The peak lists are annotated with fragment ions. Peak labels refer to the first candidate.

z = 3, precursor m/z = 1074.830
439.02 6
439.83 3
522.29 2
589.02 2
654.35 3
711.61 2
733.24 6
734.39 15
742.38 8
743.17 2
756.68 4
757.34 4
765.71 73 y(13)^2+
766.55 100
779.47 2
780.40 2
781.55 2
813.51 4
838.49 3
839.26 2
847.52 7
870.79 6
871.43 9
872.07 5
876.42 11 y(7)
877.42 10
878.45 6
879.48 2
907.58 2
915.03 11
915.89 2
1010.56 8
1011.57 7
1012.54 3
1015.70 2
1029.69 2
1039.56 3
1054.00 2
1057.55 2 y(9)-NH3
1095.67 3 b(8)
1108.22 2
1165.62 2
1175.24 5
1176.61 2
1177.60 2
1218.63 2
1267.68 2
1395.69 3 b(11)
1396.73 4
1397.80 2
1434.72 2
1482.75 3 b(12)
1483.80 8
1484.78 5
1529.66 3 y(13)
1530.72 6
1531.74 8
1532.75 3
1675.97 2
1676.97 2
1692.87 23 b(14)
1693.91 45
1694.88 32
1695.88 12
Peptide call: (+229.16)-YSLADQTSGDQSPLPPC(+57.02)TPTPPC(+57.02)AEM(+15.99)R at M+1
Posterior probability: 60%
Competing matches: (+229.16)-YSLADQTSGDQ(+0.98)SPLPPC(+57.02)TPTPPC(+57.02)AEM(+15.99)R, probability 10%
Precursor neutral mass: 3221.468 Da (M+1 peak)

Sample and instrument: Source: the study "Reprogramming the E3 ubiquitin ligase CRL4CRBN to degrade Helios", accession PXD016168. organism=Homo sapiens. Recorded for this sample: run type: fraction series; strain: Jurkat; material: cells; health: T-cell acute lymphoblastic leukemia cell line; time: 4 hours; tmt channels: vehicle (DMSO) x3, ALV1 1 µM, ALV2 1 µM; fraction: 21. The digestion used trypsin. Instrument: Orbitrap Fusion Lumos; fragmentation: CID. MS2 resolution: low (0.5 m/z tolerance).